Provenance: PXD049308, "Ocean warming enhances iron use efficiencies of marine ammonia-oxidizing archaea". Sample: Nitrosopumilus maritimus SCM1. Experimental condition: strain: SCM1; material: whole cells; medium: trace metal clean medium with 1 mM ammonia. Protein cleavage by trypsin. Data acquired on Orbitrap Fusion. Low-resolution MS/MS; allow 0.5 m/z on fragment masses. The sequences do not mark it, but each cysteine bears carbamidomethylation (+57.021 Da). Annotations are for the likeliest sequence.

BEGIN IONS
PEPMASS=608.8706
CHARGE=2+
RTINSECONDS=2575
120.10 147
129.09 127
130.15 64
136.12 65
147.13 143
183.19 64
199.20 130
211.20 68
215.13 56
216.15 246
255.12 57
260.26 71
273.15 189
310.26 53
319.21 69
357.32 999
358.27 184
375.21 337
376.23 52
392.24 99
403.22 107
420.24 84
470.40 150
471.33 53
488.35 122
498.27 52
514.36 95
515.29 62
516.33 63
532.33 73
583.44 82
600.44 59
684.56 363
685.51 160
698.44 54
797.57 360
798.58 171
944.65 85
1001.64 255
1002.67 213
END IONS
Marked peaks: 357.32 -> y3; 684.56 -> y6; 797.57 -> y7; 1001.64 -> y9; 216.15 -> b2; 273.15 -> b3; 358.27 -> y3 13C; 798.58 -> y7 13C; 685.51 -> y6 13C; 470.40 -> y4; 120.10 -> Imm-F; 147.13 -> y1; 199.20 -> b2-NH3; 129.09 -> y1-H2O; 403.22 -> b4-NH3; 392.24 -> a4; 944.65 -> y8; 420.24 -> b4; 583.44 -> y5; 260.26 -> y2; 516.33 -> b5-NH3; 255.12 -> b3-H2O; 471.33 -> y4 13C
Candidate peptides:
#1 TNGFITLIPLK 0.99
Modified residues: none; Mass error: +3.2 ppm; Bond coverage: 9 of 10; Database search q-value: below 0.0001; Precursor neutral mass: 1215.727 Da